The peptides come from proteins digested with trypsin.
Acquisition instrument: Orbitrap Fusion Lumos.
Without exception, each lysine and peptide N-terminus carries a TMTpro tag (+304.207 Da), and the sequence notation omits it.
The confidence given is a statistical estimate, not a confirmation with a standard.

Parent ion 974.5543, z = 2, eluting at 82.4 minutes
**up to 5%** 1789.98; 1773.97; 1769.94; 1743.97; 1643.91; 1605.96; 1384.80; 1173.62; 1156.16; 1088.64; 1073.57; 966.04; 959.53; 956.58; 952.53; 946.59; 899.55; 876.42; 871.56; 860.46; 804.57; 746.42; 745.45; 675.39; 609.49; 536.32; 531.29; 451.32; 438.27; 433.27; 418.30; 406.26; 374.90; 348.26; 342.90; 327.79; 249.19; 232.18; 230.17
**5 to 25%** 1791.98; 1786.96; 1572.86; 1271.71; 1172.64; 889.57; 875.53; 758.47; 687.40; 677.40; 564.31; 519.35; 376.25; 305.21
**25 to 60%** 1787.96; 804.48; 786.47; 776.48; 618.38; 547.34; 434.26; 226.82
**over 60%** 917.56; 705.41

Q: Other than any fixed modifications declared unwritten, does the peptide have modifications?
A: No reportable modification.

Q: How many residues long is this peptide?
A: The peptide is 15 residues long.

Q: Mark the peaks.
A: 746.42 -> y6, 860.46 -> y7, 959.53 -> y8, 1073.57 -> y9, 1172.64 -> y10, 1271.71 -> y11, 1384.80 -> y12, 1572.86 -> y14, 376.25 -> b1, 433.27 -> b2, 564.31 -> b3, 677.40 -> b4, 875.53 -> b6, 1088.64 -> b8, 348.26 -> a1, 536.32 -> a3, 966.04 -> p-NH3(2+), 305.21 -> intact tag

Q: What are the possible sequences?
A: {"AGMIVVNVNPLYTPR": "99%"}

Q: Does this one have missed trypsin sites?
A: Missed sites: 0.

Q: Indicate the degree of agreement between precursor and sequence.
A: The m/z should be 974.5541 in theory, so the error is +0.2 ppm.

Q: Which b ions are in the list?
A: b1, b2, b3, b4, b6 and b8.

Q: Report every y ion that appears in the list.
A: y6, y7, y8, y9, y10, y11, y12 and y14.